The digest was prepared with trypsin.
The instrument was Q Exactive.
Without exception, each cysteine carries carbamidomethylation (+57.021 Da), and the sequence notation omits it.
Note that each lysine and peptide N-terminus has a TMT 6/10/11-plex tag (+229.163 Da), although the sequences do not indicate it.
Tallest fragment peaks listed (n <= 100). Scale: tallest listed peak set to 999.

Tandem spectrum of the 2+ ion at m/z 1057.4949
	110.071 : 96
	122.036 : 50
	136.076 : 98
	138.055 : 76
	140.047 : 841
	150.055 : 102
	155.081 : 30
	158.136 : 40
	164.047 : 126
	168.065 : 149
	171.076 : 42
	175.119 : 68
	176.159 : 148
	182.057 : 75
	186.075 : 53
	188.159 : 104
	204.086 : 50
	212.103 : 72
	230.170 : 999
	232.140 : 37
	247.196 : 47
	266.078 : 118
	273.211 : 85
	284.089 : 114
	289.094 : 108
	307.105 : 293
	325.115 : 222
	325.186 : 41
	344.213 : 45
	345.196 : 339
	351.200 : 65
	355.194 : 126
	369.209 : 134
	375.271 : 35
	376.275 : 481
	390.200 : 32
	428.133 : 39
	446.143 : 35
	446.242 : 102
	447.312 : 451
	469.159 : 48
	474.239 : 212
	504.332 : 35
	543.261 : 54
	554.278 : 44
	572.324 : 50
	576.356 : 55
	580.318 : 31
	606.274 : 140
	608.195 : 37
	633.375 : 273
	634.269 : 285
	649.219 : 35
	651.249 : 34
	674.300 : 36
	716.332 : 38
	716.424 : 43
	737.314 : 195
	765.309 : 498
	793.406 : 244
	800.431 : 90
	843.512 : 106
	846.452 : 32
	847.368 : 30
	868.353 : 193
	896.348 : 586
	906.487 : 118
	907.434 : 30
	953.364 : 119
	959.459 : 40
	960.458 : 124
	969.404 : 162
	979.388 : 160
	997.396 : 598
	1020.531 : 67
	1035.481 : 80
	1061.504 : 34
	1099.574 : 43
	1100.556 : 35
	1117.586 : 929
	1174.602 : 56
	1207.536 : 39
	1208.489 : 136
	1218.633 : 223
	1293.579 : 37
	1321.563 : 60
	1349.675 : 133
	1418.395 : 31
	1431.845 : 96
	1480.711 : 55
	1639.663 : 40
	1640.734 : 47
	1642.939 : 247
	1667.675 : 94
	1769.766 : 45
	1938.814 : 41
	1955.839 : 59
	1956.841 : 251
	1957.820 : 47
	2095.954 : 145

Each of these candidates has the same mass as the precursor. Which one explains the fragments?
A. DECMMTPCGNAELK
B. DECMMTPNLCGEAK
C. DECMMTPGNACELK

(B)

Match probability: 99%
Labelled peaks:
| m/z | ion |
|---|---|
| 376.28 | y1 |
| 447.31 | y2 |
| 576.36 | y3 |
| 633.38 | y4 |
| 793.41 | y5 |
| 906.49 | y6 |
| 1020.53 | y7 |
| 1117.59 | y8 |
| 1218.63 | y9 |
| 1349.68 | y10 |
| 1480.71 | y11 |
| 1640.73 | y12 |
| 345.20 | b1 |
| 474.24 | b2 |
| 634.27 | b3 |
| 765.31 | b4 |
| 896.35 | b5 |
| 997.40 | b6 |
| 1208.49 | b8 |
| 1667.68 | b12 |
| 1099.57 | y8-H2O |
| 1100.56 | y8-NH3 |
| 979.39 | b6-H2O |
| 446.24 | a2 |
| 606.27 | a3 |
| 737.31 | a4 |
| 868.35 | a5 |
| 969.40 | a6 |
| 212.10 | int PN |
| 325.19 | int PNL |
| 230.17 | whole tag |